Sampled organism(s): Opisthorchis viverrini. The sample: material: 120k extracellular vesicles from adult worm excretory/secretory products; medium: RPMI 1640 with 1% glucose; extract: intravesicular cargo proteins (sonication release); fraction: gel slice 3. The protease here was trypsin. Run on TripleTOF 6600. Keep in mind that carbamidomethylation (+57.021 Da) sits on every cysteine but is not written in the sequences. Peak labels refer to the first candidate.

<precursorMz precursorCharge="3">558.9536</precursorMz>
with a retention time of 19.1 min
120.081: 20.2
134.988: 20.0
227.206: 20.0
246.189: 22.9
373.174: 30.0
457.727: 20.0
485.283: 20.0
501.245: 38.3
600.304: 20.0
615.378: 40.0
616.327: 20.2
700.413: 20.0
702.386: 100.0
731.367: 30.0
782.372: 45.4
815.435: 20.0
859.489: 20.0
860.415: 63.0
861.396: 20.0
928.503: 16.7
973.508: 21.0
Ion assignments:
246.19	y2
373.17	b3
501.25	b4
600.30	b5
702.39	y7
731.37	b6
815.44	y8
860.42	b7
973.51	b8
Match: RSEQVMEISGPTNVK (prob. 0.99)
Calculated mass: 1673.8407 Da
Error: -1.0 ppm
Precursor neutral mass: 1673.839 Da
Order not shown by the fragments: R1-E3, S9-N13, V14-K15